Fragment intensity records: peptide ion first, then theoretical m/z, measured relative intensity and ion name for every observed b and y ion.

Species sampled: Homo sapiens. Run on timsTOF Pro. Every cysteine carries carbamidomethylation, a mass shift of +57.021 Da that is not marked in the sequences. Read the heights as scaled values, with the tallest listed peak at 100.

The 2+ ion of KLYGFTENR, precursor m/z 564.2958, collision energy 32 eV
(289.16,60) = y2
(405.25,44) = b3
(418.20,17) = y3
(462.27,30) = b4
(519.25,33) = y4
(609.34,57) = b5
(666.32,25) = y5
(723.34,100) = y6
(886.41,93) = y7
(999.49,31) = y8

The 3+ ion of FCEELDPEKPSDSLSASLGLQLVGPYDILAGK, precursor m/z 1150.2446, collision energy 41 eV
(275.17,41) = y3
(388.26,61) = y4
(437.15,71) = b3
(501.34,28) = y5
(566.19,51) = b4
(616.37,39) = y6
(637.36,98) = y12^2+
(679.28,32) = b5
(722.41,94) = y14^2+
(767.82,52) = b13^2+
(778.96,61) = y15^2+
(794.30,58) = b6
(876.48,56) = y8
(891.36,10) = b7
(903.40,49) = b16^2+
(933.50,100) = y9
(946.91,49) = b17^2+
(1003.46,9) = b18^2+
(1020.40,16) = b8
(1031.97,35) = b19^2+
(1032.57,48) = y10
(1088.51,39) = b20^2+
(1102.59,8) = y22^2+
(1145.66,58) = y11
(1148.49,50) = b9
(1151.12,39) = y23^2+
(1152.54,73) = b21^2+
(1209.08,62) = b22^2+
(1258.61,80) = b23^2+
(1273.72,48) = y12
(1287.13,20) = b24^2+
(1443.82,77) = y14
(1556.90,9) = y15
(1587.78,58) = b29^2+

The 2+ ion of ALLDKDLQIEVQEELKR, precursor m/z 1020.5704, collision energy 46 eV
(298.21,81) = b3
(303.21,24) = y2
(413.24,88) = b4
(416.30,59) = y3
(541.33,45) = b5
(545.34,42) = y4
(656.36,100) = b6
(674.38,39) = y5
(769.45,38) = b7
(802.44,32) = y6
(897.50,41) = b8
(901.51,37) = y7
(1010.59,43) = b9
(1030.55,35) = y8
(1139.63,23) = b10
(1143.64,17) = y9
(1271.70,9) = y10
(1495.80,49) = b13
(1499.81,28) = y12
(1627.90,26) = y13

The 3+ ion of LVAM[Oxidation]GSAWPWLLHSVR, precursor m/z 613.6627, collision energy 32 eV
(213.16,29) = b2
(274.19,34) = y2
(284.20,26) = b3
(361.22,28) = y3
(431.23,40) = b4
(455.77,24) = y7^2+
(488.25,12) = b5
(498.28,70) = y4
(504.29,77) = y8^2+
(575.29,28) = b6
(597.33,48) = y9^2+
(611.36,69) = y5
(632.85,22) = y10^2+
(646.32,34) = b7
(704.88,33) = y12^2+
(724.45,100) = y6
(778.40,25) = y13^2+
(783.40,19) = b14^2+
(813.91,11) = y14^2+
(832.40,14) = b8
(863.45,22) = y15^2+
(910.53,26) = y7
(1007.58,73) = y8
(1115.53,11) = b10
(1193.66,13) = y9
(1264.69,24) = y10
(1408.75,5) = y12

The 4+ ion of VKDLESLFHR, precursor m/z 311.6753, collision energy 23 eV
(312.18,100) = y2
(343.20,17) = b3
(459.25,53) = y3
(572.33,28) = y4
(659.36,49) = y5
(672.36,34) = b6
(788.40,18) = y6

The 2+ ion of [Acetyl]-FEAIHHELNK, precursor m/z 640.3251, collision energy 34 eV
(261.16,52) = y2
(374.24,73) = y3
(390.17,39) = b3
(503.28,51) = y4
(640.31,100) = b5
(640.34,84) = y5
(777.37,26) = b6
(777.40,9) = y6
(906.41,22) = b7
(1019.49,50) = b8
(1133.54,35) = b9

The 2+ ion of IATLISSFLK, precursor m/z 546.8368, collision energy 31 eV
(260.20,27) = y2
(286.18,11) = b3
(399.26,12) = b4
(407.27,16) = y3
(494.30,37) = y4
(512.34,24) = b5
(581.33,64) = y5
(694.41,100) = y6
(807.50,11) = y7
(908.55,37) = y8
(979.58,16) = y9